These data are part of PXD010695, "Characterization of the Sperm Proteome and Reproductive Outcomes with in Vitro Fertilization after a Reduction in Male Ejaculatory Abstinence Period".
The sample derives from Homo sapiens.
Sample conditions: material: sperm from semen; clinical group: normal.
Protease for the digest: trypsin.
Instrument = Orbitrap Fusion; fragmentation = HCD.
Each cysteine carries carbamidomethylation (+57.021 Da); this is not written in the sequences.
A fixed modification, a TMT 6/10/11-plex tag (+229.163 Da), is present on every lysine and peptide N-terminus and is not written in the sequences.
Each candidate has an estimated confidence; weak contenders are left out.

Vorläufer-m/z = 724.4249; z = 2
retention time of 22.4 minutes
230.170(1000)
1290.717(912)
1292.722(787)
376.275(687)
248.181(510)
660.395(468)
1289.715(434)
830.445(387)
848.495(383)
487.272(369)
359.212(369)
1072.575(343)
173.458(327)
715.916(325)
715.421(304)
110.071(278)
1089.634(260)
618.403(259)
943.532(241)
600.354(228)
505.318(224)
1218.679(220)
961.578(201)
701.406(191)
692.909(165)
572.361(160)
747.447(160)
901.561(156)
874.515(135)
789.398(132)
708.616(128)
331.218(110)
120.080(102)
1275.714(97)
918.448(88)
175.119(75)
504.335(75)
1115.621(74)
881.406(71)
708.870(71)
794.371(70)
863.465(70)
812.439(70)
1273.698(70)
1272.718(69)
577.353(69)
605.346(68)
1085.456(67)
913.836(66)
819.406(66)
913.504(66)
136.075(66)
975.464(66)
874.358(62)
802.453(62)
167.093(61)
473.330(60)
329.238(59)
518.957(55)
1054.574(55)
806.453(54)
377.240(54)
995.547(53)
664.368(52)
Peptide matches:
1. EQLTELEK [almost certain, 99%]
PTMs: only the fixed ones | Formula: C58[13C]8H112N12[15N]2O21 | Share of listed intensity explained: 49% | Source protein: Sperm flagellar protein 2 (SPEF2, Q9C093) | Protein positions: 488-495 | Taxon: Homo sapiens | Observed mass: 1446.835 Da | Residues the ladder does not order: none
Peaks accounted for:
mz,ion
230.170,whole tag
331.218,a1
359.212,b1
376.275,y1
487.272,b2
505.318,y2
572.361,a3
600.354,b3
618.403,y3
701.406,b4
715.421,p-H2O++
715.916,p-NH3++
747.447,y4
802.453,a5
812.439,b5-H2O
830.445,b5
848.495,y5
943.532,b6
961.578,y6
1072.575,b7
1089.634,y7